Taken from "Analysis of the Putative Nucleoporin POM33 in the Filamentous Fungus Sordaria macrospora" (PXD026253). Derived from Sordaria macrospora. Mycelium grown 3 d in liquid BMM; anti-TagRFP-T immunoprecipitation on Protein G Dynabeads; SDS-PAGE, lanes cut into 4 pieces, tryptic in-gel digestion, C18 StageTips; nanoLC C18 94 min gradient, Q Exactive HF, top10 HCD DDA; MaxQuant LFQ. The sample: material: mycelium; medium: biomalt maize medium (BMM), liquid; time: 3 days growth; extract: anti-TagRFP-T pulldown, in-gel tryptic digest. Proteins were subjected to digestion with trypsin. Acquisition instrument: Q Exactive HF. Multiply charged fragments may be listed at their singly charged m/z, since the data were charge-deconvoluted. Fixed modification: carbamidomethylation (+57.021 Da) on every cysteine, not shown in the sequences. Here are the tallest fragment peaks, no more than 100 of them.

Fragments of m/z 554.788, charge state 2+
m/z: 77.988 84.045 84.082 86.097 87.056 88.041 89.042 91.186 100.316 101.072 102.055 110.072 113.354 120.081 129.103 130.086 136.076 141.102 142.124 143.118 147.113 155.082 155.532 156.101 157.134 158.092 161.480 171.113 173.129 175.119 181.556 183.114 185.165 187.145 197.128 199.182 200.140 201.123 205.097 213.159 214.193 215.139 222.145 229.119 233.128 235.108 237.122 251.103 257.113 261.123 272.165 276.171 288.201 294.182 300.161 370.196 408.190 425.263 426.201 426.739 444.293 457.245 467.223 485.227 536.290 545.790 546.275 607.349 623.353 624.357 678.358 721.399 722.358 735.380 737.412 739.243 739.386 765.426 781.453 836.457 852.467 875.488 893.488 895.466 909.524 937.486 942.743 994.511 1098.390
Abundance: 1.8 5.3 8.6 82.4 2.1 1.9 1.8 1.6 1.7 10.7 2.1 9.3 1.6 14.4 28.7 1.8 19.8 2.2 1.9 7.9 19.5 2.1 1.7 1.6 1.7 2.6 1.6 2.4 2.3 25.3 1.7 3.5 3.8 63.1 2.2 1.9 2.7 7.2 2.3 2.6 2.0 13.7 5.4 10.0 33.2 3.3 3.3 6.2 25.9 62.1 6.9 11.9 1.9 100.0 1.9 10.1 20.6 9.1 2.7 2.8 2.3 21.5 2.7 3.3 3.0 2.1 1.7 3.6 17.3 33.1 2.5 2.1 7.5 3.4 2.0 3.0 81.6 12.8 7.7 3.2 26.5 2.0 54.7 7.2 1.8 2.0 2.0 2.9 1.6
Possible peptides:
  [+27.9949]-EVIDAQLHR: leaning, 70%
Observed mass: 1107.561 Da
Marked peaks:
mz,ion
84.045,imm. E-H2O
86.097,imm. L/I
88.041,imm. D
101.072,imm. Q
102.055,imm. E
110.072,imm. H
158.092,y1-NH3
175.119,y1
229.119,a2
257.113,b2
370.196,b3
425.263,y3
426.739,y7++
485.227,b4
536.290,y4-NH3
545.790,prec-H2O++
546.275,prec-NH3++
624.357,y5
722.358,y6-NH3
739.386,y6
852.467,y7